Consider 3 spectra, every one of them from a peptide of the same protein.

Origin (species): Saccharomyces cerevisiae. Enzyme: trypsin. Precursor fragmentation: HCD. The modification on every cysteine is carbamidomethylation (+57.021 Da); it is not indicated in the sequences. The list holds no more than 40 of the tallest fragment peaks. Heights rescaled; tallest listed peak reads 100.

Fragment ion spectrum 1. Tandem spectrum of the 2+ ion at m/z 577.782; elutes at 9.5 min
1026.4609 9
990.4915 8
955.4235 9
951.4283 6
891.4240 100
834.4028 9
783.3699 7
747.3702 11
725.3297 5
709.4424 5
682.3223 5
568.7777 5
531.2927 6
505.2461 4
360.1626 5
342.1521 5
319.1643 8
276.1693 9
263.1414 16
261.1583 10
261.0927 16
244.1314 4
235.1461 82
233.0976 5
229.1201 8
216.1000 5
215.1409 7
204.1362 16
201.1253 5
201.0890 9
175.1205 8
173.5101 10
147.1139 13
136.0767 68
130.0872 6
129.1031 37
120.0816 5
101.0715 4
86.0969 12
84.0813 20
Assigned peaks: 147.1139 y1; 204.1362 y2; 319.1643 y3; 505.2461 y4; 725.3297 y6; 955.4235 y8; 1026.4609 y9; 244.1314 b5++; 951.4283 b8; 129.1031 y1-H2O; 130.0872 y1-NH3; 568.7777 p-H2O++; 84.0813 Imm-K-NH3; 136.0767 Imm-Y
Call: KATEGYWN(+0.98)GK
Match probability: 99%
Runners-up: none

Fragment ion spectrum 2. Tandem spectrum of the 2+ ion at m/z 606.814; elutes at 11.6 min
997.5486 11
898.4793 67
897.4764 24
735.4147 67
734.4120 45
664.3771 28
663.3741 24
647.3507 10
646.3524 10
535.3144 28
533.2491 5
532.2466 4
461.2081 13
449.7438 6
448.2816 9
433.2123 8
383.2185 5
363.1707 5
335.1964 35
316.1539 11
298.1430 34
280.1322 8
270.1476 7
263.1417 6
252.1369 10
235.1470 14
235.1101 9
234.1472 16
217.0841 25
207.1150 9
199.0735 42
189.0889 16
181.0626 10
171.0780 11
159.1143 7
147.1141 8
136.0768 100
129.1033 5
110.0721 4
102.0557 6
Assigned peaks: 147.1141 y1; 234.1472 y2; 335.1964 y3; 448.2816 y4; 535.3144 y5; 663.3741 y6; 734.4120 y7; 897.4764 y8; 217.0841 b2; 316.1539 b3; 129.1033 y1-H2O; 646.3524 y6-NH3; 199.0735 b2-H2O; 298.1430 b3-H2O; 461.2081 b4-H2O; 532.2466 b5-H2O; 102.0557 a1; 189.0889 a2; 207.1150 int. YA-CO; 235.1101 int. YA; 235.1470 int. VY-CO; 263.1417 int. VY; 363.1707 int. YAQ; 136.0768 Imm-Y
Call: ESVYAQSITSK
Match probability: 99%
Runners-up: none

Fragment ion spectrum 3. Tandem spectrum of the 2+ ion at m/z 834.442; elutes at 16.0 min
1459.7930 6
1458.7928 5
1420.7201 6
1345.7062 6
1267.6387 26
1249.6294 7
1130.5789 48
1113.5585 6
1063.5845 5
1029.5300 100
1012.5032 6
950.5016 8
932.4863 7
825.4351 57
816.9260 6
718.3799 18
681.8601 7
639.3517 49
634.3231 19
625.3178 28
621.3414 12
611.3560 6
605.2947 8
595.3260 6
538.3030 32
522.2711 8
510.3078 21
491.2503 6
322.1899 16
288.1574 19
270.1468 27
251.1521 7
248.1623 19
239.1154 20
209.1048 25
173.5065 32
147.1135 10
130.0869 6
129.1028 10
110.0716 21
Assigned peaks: 147.1135 y1; 248.1623 y2; 491.2503 y4; 605.2947 y5; 718.3799 y6; 1029.5300 y9; 1130.5789 y10; 1267.6387 y11; 634.3231 y11++; 288.1574 b3; 538.3030 b5; 639.3517 b6; 950.5016 b9; 1063.5845 b10; 1420.7201 b13; 129.1028 y1-H2O; 130.0869 y1-NH3; 1012.5032 y9-NH3; 1113.5585 y10-NH3; 1249.6294 y11-H2O; 625.3178 y11-H2O++; 681.8601 y12-H2O++; 270.1468 b3-H2O; 621.3414 b6-H2O; 510.3078 a5; 611.3560 a6; 825.4351 p-H2O++; 239.1154 int. HT; 251.1521 int. LH; 110.0716 Imm-H
Call: SSLLHTPVDLNNETK
Match probability: 99%
Runners-up: none

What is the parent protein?
5-methyltetrahydropteroyltriglutamate--homocysteine methyltransferase (MET6, P05694).

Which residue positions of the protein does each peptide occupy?
KATEGYWNGK (20-29), SSLLHTPVDLNNETK (335-349), ESVYAQSITSK (549-559).

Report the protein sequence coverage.
5% coverage, from 36 of 767 residues.